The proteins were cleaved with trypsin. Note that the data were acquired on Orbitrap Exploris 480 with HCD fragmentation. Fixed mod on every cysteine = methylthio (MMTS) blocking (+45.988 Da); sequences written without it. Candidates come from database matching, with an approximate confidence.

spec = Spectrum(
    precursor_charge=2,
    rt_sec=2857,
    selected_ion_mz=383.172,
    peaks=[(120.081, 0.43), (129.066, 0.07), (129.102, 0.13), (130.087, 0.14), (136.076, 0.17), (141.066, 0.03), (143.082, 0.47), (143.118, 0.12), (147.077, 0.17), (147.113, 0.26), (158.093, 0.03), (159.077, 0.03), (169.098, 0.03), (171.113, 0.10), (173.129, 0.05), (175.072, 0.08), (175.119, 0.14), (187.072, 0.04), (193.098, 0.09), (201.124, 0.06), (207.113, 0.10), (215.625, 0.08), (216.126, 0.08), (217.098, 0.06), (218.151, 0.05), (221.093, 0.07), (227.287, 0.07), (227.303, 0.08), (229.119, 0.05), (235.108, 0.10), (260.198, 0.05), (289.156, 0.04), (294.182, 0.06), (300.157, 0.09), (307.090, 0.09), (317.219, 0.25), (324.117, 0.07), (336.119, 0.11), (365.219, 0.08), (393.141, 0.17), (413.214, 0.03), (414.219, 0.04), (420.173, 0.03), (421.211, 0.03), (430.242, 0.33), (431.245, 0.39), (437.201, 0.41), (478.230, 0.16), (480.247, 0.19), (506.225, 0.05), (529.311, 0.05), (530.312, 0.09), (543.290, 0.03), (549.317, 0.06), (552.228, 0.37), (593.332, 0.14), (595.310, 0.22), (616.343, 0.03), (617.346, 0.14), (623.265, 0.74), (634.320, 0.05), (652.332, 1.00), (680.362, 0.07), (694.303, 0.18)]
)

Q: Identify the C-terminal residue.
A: Residue: arginine (R).

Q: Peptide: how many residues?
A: The peptide has 7 residues.

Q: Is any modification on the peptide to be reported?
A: Negative.

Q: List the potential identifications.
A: AAADLCR
Estimated probability: 99%
Alternative assignments: none

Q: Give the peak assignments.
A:
623.265  y5
143.082  b2
437.201  y3
552.228  y4
694.303  y6
175.119  y1
300.157  ADL internal
307.090  y2-NH3
324.117  y2
158.093  y1-NH3
420.173  y3-NH3

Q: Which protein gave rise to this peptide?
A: Calcium-dependent protein kinase 3 (CPK3, Q42479), residues 178 to 184 (shared; other genes: 1).

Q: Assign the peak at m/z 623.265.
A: Peak at m/z 623.265, assigned y5: the last 5 residues (ADLCR), charge 1+.